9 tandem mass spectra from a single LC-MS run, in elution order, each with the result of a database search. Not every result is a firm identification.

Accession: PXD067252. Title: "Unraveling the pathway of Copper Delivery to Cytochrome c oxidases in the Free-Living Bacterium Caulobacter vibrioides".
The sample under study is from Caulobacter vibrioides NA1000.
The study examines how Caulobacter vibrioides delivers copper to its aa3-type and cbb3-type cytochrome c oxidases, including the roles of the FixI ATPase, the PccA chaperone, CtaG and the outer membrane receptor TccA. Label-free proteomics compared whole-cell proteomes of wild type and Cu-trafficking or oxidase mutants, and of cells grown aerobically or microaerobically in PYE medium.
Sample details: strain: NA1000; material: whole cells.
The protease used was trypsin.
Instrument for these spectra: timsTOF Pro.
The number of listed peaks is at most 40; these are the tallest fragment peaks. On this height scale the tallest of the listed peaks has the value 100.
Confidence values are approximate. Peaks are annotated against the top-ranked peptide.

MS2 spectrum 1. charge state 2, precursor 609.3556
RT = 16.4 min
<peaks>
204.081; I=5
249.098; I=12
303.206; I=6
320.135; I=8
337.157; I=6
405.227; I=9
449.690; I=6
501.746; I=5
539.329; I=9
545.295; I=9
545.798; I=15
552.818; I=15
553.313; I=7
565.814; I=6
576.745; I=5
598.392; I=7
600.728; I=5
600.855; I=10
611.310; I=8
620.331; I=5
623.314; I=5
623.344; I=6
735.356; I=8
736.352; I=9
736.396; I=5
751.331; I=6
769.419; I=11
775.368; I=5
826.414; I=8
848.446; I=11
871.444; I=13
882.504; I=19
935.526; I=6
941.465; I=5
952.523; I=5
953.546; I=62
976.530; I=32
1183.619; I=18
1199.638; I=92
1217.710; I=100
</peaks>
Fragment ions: 303.206 y3 +VGK, 620.331 y6 +ETS, 735.356 y7 +D, 848.446 y8 +L, 976.530 y9 +K, 552.818 y10^2 +K, 598.392 b5, 600.855 parent-17^2, 1217.710 parent
Best candidate: LKKLDETSVGK
Confidence: secure, 99%
Mods: none; Monoisotopic mass: 1216.7027 Da
Probable second peptide in the scan: QHALETAHALK, charge 2, m/z 609.83; its peaks: 539.329 y5, 769.419 y7, 882.504 y8, 953.546 y9

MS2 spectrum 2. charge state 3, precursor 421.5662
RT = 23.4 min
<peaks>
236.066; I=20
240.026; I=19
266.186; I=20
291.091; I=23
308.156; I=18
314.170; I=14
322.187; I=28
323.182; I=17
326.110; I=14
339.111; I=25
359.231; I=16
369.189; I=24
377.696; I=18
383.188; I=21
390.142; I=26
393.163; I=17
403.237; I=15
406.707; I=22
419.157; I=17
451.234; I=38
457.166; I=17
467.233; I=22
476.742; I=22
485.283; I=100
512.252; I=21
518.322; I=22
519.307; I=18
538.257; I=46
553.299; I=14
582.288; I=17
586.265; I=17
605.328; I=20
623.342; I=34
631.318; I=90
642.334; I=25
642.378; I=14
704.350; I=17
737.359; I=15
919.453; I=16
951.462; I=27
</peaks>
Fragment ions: 485.283 y4, 737.359 y6 +DH, 369.189 y6^2, 951.462 y8 +VD, 467.233 y8-18^2, 623.342 b6-18, 314.170 int. VVD
Best candidate: VLVVDDHPVNR
Confidence: probable, 90%
Mods: none; Monoisotopic mass: 1261.6779 Da

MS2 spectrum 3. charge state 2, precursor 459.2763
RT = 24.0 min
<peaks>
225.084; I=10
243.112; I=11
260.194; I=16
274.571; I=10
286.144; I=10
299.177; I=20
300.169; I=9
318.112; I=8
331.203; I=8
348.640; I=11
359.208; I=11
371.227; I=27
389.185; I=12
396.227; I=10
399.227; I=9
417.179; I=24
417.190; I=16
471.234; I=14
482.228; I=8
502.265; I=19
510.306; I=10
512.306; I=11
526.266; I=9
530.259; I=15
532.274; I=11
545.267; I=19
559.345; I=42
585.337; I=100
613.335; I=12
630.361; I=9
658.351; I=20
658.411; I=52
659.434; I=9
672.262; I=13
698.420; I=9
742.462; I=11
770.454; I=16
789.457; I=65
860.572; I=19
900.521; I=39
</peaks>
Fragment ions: 260.194 y2 +LK, 559.345 y5 +EGI, 658.411 y6 +V, 789.457 y7 +M, 359.208 b3 +KMV, 545.267 b5 +EG, 658.351 b6 +I, 243.112 b2-17, 471.234 b4-17, 630.361 a6, 417.179 int. MVEG
Best candidate: KMVEGILK
Confidence: secure, 99%
Mods: none; Monoisotopic mass: 916.5416 Da

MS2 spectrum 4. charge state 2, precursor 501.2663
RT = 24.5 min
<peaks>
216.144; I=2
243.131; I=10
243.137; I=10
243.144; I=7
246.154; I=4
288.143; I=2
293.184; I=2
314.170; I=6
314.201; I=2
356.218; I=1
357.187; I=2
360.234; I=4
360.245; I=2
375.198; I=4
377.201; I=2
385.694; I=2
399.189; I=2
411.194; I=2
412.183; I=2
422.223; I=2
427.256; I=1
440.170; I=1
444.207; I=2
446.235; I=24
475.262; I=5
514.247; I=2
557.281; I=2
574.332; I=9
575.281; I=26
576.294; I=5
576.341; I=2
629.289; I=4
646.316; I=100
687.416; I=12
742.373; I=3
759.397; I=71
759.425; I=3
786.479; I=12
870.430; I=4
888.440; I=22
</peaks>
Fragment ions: 446.235 y4, 575.281 y5 +E, 288.143 y5^2, 646.316 y6 +A, 759.397 y7 +I, 888.440 y8 +E, 243.137 b2 +LE, 356.218 b3 +I, 427.256 b4 +A, 629.289 y6-17, 742.373 y7-17, 870.430 y8-18, 314.170 int. EIA
Best candidate: LEIAEVDGR
Confidence: secure, 99%
Mods: none; Monoisotopic mass: 1000.5189 Da
Probable second peptide in the scan: TLVLVDGKR, charge 2, m/z 500.81; its peaks: 360.234 y3, 475.262 y4, 574.332 y5, 687.416 y6, 786.479 y7

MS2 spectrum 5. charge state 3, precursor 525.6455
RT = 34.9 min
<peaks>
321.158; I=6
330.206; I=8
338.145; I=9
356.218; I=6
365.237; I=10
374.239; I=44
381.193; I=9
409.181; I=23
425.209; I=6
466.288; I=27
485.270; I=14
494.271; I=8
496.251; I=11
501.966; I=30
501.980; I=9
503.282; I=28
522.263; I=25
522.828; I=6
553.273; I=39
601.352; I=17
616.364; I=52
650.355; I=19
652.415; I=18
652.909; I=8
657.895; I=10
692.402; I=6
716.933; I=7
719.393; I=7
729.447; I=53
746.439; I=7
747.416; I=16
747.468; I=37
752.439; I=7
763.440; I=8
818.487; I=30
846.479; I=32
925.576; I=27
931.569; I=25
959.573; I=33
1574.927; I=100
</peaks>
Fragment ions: 374.239 y4, 503.282 y5 +E, 616.364 y6 +L, 729.447 y7 +L, 925.576 y9 +PV, 652.415 y12^2 +HLK, 716.933 y13^2 +E, 752.439 y14^2 +A, 501.966 y14^3, 409.181 b4, 522.263 b5 +L, 650.355 b6 +K, 747.416 b7 +P, 846.479 b8 +V, 959.573 b9 +L, 601.352 b11^2 +LE, 657.895 b12^2 +L, 485.270 y5-18, 356.218 y7-18^2, 494.271 a5, 818.487 a8, 931.569 a9, 1574.927 parent, 338.145 int. AEH
Best candidate: AAEHLKPVLLELGGK
Confidence: secure, 99%
Mods: none; Monoisotopic mass: 1573.9192 Da

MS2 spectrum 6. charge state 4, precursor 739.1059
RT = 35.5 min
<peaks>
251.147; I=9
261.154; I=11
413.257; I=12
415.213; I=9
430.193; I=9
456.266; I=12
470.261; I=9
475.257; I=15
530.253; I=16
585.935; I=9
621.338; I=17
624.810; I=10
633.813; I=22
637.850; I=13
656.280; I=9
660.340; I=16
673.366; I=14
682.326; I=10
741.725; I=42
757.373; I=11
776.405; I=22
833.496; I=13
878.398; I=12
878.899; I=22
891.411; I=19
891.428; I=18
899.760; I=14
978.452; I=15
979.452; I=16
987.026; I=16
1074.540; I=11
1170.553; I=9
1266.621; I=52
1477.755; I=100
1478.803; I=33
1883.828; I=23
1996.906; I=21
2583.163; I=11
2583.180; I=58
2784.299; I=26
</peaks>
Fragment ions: 530.253 y4, 891.428 y7 +PYT, 978.452 y8 +S, 878.398 y15^2, 585.935 y15^3, 1883.828 y16 +Q, 1996.906 y17 +I, 1170.553 y20^2 +ETL, 2583.180 y23 +GDA, 878.899 y15^2 isotope, 979.452 y8 isotope
Best candidate: AVSLGDAETLIQHPASM[Oxidation]THSPYTPEER
Confidence: probable, 90%
Mods: oxidation on M17; Monoisotopic mass: 2952.3924 Da

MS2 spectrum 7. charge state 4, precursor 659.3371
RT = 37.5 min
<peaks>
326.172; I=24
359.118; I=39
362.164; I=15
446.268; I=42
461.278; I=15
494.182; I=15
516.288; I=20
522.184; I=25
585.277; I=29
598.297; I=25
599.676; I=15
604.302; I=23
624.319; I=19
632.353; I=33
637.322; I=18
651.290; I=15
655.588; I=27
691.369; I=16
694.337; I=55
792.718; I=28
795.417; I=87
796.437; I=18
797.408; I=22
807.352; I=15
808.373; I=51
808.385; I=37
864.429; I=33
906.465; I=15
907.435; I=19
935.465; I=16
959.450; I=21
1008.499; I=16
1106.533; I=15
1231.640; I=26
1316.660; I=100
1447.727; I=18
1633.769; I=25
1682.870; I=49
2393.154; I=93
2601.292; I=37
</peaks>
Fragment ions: 637.322 y5, 694.337 y6 +G, 808.373 y7 +N, 907.435 y8 +V, 1008.499 y9 +T, 1633.769 y14, 959.450 y16^2 +FH, 2393.154 y20, 808.385 y14-18^2, 1106.533 y19-18^2, 326.172 int. PEV, 461.278 int. IYAL
Best candidate: KIYALQFHPEVYHTVNGPAMYR
Confidence: probable, 90%
Mods: none; Monoisotopic mass: 2633.3213 Da

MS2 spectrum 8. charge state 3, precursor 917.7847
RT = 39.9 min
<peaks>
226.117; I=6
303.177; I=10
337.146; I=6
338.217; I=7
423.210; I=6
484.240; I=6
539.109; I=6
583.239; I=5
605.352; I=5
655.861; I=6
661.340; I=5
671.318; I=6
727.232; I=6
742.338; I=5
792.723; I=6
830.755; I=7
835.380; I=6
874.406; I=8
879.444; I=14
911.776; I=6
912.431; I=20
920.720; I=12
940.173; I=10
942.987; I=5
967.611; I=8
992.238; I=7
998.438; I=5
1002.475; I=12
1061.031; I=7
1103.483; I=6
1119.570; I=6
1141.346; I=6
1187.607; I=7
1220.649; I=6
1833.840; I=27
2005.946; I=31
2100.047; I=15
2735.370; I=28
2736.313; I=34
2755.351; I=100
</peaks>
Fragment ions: 303.177 y2 +QR, 655.861 y11^2, 1187.607 y20^2, 879.444 y22^3 +FD, 998.438 b17^2, 2100.047 y18-18, 1103.483 b19-17^2, 911.776 parent-18^3
Best candidate: DFDKQYADVMIDTHQSTLNLLQR
Confidence: uncertain, 60%

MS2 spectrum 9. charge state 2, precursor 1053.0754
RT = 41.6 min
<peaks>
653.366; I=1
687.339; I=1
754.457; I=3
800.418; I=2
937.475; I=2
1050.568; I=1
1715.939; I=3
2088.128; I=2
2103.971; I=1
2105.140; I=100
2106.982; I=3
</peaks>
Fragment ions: 754.457 y8, 653.366 y13^2, 1715.939 y17, 687.339 b6, 800.418 b7 +I, 937.475 b8 +H, 1050.568 b9 +I, 2105.140 parent
Best candidate: LFEPEAIHIATEGPIGLAAR
Confidence: probable, 90%
Mods: none; Monoisotopic mass: 2104.1317 Da